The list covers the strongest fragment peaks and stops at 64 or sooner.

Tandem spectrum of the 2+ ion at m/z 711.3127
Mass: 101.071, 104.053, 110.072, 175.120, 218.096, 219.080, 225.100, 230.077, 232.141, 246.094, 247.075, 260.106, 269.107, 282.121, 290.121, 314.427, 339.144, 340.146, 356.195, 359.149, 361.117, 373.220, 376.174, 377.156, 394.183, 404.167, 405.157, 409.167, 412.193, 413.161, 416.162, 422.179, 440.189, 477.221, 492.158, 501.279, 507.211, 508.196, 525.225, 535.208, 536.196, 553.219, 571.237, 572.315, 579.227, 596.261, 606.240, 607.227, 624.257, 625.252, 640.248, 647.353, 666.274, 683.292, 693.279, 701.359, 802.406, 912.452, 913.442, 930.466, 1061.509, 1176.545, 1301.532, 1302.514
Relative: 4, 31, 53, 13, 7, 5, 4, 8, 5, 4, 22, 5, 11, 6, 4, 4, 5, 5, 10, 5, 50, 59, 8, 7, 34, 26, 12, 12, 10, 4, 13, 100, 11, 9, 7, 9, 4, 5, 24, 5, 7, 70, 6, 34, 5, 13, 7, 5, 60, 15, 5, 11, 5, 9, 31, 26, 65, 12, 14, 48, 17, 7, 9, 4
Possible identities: {"MDNMQTEAQPTR": "99%"}
Modifications: none
Monoisotopic mass: 1420.6075 Da
Precursor mass error: +2.4 ppm
Matched intensity: 39%
Backbone bonds with an ion: 9 of 11
Observed mass: 1420.611 Da
Identified fragments: 101.071 = imm. Q, 104.053 = imm. M, 175.120 = y1, 219.080 = a2, 247.075 = b2, 356.195 = y3-NH3, 361.117 = b3, 373.220 = y3, 492.158 = b4, 501.279 = y4, 572.315 = y5, 701.359 = y6, 802.406 = y7, 912.452 = y8-H2O, 913.442 = y8-NH3, 930.466 = y8, 1061.509 = y9

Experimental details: The proteins underwent trypsin digestion. The measurements used Q Exactive HF as the mass spectrometer and HCD for fragmentation.